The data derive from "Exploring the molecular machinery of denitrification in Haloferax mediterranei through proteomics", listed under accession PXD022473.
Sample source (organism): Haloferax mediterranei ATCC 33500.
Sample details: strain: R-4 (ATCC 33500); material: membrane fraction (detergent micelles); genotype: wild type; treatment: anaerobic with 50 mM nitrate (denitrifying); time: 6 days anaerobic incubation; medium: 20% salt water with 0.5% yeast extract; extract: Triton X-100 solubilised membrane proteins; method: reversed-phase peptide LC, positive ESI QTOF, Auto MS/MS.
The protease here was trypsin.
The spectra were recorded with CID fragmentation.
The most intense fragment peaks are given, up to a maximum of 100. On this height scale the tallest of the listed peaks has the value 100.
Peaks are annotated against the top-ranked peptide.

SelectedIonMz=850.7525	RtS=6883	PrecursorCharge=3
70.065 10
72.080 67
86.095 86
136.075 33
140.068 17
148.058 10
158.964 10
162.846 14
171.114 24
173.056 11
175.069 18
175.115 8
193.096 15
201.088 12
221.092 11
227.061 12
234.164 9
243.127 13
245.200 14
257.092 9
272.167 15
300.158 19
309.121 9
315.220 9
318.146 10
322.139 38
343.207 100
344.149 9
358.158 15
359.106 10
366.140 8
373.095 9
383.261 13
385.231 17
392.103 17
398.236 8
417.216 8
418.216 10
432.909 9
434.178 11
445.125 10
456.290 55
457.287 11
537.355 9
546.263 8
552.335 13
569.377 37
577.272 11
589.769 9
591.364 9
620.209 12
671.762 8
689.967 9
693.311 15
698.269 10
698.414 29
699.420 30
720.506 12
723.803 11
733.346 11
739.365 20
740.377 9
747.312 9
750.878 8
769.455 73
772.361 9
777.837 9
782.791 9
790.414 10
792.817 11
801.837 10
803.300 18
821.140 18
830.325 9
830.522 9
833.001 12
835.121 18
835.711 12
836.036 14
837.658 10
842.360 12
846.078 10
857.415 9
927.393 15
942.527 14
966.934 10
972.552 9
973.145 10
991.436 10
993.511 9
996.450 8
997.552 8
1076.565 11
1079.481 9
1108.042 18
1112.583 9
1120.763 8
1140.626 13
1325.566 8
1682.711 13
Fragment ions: y_3 = 343.207, y_4 = 456.290, y_5 = 569.377, y_6 = 698.414, y_7 = 769.455, y_7(2+) = 385.231, y_9 = 997.552, y_10 = 1112.583, b_2 = 221.092, b_3 = 322.139, b_6 = 693.311, b_11 = 1325.566, b_14 = 1682.711, b_4-H2O = 417.216, b_5-H2O = 546.263, a_2 = 193.096, int VA = 171.114, int AE = 201.088, int ELD = 358.158, imm(P) = 70.065, imm(V) = 72.080, imm(L/I) = 86.095, imm(Y) = 136.075
What it could be:
1. GYTLEELQDM(ox)ELDEVAELLPAR: 99%
Modified residues: oxidation on M10
Elemental formula: C110H176N26O41S
Theoretical neutral mass: 2549.2207 Da
Share of listed intensity explained: 44%
Organism: Haloferax mediterranei
Stretches of unproven order: G1-Y2, L4-E6, L7-E11, P20-R22